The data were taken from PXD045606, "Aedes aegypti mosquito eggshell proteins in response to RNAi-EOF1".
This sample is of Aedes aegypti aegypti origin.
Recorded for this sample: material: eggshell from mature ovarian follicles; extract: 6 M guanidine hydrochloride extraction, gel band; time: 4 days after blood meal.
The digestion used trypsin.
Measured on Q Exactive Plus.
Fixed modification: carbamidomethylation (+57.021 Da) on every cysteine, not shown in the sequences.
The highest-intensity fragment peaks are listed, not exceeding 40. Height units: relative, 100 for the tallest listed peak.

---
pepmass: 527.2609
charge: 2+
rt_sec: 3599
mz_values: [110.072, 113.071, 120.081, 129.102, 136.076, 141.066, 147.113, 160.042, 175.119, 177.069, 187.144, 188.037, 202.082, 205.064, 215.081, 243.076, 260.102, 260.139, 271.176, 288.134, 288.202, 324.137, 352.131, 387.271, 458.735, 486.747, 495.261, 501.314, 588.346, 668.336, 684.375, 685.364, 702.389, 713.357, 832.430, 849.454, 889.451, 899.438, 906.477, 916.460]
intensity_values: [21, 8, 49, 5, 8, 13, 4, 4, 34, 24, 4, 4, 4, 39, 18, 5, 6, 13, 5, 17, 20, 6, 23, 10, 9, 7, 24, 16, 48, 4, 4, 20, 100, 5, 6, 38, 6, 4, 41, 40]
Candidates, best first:
#1 M(ox)GFNSNVLR (99%)
Mods: oxidation on M1 | Mass error: -0.1 ppm | Explained intensity: 76% | Bonds covered: 8 of 8 | Species: Aedes aegypti | Order not shown by the fragments: none
Explained peaks: 120.081 = Imm-F, 141.066 = b2-64, 175.119 = y1, 177.069 = a2, 202.082 = internal NS, 205.064 = b2, 271.176 = y2-17, 288.134 = b3-64, 288.202 = y2, 324.137 = a3, 352.131 = b3, 387.271 = y3, 495.261 = p-64^2, 501.314 = y4, 588.346 = y5, 684.375 = y6-18, 685.364 = y6-17, 702.389 = y6, 832.430 = y7-17, 849.454 = y7, 889.451 = y8-17, 906.477 = y8